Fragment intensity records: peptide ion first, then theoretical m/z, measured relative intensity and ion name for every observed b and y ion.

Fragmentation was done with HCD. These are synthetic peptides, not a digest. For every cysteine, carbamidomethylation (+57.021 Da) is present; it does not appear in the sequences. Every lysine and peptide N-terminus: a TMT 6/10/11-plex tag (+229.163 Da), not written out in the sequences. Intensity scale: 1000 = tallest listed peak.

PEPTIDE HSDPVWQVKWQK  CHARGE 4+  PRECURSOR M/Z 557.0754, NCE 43
m/z 184.1182: 60 (b(1)++)
m/z 227.6342: 40 (b(2)++)
m/z 285.1477: 480 (b(3)++)
m/z 333.6741: 90 (b(4)++)
m/z 367.2291: 170 (b(1))
m/z 376.2757: 320 (y(1))
m/z 383.2083: 20 (b(5)++)
m/z 454.2611: 110 (b(2))
m/z 476.2479: 10 (b(6)++)
m/z 504.3343: 170 (y(2))
m/z 524.3394: 210 (y(4)++)
m/z 540.2772: 20 (b(7)++)
m/z 569.2881: 1000 (b(3))
m/z 573.8736: 200 (y(5)++)
m/z 637.9029: 140 (y(6)++)
m/z 666.3409: 110 (b(4))
m/z 690.4136: 150 (y(3))
m/z 730.9426: 150 (y(7)++)
m/z 765.4092: 180 (b(5))
m/z 951.4886: 10 (b(6))
m/z 1146.7400: 10 (y(5))

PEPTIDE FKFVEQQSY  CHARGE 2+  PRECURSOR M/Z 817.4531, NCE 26
m/z 182.0812: 30 (y(1))
m/z 269.1132: 40 (y(2))
m/z 377.2386: 30 (b(1))
m/z 397.1718: 30 (y(3))
m/z 490.8203: 90 (b(4)++)
m/z 525.2303: 30 (y(4))
m/z 555.3416: 240 (b(5)++)
m/z 619.3709: 380 (b(6)++)
m/z 654.2729: 10 (y(5))
m/z 683.4002: 1000 (b(7)++)
m/z 726.9162: 700 (b(8)++)
m/z 734.4965: 50 (b(2))
m/z 881.5649: 50 (b(3))
m/z 900.4098: 10 (y(7))
m/z 980.6334: 100 (b(4))
m/z 1109.6759: 140 (b(5))
m/z 1237.7345: 130 (b(6))
m/z 1257.6677: 50 (y(8))
m/z 1365.7931: 30 (b(7))

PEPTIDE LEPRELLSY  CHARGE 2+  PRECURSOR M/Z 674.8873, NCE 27
m/z 182.0812: 60 (y(1))
m/z 269.1132: 180 (y(2))
m/z 343.2543: 130 (b(1))
m/z 363.2290: 60 (b(4)++)
m/z 382.1973: 20 (y(3))
m/z 427.7503: 110 (b(5)++)
m/z 472.2969: 910 (b(2))
m/z 484.2923: 90 (b(6)++)
m/z 540.8344: 240 (b(7)++)
m/z 569.3496: 10 (b(3))
m/z 584.3504: 390 (b(8)++)
m/z 725.4507: 20 (b(4))
m/z 877.4778: 1000 (y(7))
m/z 967.5774: 30 (b(6))
m/z 1006.5204: 120 (y(8))
m/z 1080.6615: 70 (b(7))